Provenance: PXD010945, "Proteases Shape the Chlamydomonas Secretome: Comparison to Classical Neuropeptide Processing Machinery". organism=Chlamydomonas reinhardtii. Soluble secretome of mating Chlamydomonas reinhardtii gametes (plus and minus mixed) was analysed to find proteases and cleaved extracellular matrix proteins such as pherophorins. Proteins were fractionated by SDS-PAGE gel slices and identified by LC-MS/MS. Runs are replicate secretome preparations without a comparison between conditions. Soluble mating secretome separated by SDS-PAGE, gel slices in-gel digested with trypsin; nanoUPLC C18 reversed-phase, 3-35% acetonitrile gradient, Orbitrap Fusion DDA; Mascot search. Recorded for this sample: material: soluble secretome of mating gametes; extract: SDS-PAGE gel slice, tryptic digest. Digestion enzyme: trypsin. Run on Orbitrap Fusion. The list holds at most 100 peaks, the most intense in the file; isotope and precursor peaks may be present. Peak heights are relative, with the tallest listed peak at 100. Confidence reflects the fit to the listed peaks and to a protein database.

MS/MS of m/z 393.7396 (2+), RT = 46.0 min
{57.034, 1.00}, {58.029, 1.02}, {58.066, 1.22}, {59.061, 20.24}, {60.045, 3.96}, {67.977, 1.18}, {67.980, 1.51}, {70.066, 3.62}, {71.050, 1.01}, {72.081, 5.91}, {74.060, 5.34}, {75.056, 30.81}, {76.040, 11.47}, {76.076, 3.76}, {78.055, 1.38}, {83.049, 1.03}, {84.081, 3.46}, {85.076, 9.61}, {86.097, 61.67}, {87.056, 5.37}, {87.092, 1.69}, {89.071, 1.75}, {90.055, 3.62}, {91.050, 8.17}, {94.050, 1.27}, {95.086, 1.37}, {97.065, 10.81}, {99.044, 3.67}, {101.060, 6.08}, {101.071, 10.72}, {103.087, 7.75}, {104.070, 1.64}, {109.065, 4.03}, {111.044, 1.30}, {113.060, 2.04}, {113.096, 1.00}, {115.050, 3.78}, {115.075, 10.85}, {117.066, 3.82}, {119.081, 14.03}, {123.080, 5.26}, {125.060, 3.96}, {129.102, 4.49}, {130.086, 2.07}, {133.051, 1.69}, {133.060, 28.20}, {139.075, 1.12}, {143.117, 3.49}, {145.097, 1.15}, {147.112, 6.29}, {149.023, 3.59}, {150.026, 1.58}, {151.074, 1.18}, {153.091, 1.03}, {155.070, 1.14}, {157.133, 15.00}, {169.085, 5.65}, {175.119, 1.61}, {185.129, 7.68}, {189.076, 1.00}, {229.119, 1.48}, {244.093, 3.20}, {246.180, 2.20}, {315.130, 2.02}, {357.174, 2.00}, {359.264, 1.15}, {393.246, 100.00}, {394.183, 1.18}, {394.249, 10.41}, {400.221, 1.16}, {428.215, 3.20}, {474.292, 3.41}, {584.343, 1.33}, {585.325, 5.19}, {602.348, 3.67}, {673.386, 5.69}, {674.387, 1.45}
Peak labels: 72.081 immonium V, 84.081 immonium K-NH3, 86.097 immonium L/I, 101.071 immonium Q, 129.102 y1-H2O, 130.086 y1-NH3, 147.112 y1, 157.133 a2, 185.129 b2, 246.180 y2, 315.130 internal-AQD, 357.174 internal-QDL, 359.264 y3, 400.221 a4, 428.215 b4, 474.292 y4, 584.343 y5-H2O, 585.325 y5-NH3, 602.348 y5, 673.386 y6, 674.387 y6 iso1
Plausible peptides:
- LAQDLVK	0.99
Mods: none
Formula: C35H63N9O11
Precursor error: -0.1 ppm
Matched intensity: 29%
Observed mass: 785.465 Da